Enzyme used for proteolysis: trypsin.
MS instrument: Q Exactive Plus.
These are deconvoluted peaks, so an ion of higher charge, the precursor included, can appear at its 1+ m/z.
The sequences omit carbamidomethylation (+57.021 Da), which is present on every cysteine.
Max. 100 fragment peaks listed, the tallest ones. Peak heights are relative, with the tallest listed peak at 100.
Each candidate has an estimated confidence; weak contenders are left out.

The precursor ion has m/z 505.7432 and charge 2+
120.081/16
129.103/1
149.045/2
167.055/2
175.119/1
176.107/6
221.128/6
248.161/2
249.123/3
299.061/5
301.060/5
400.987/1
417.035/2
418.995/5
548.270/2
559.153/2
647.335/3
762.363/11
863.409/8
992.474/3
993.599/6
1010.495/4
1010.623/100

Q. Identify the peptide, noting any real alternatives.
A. FTDVNGETK (0.99)

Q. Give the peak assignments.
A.
y_2: 248.161
y_5: 548.270
y_6: 647.335
y_7: 762.363
y_8: 863.409
b_2: 249.123
y_1-18: 129.103
a_2: 221.128
imm. F: 120.081

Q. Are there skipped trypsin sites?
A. Zero.

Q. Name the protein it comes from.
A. DNA-binding protein StpA (stpA, P0ACG2), residues 99 to 107.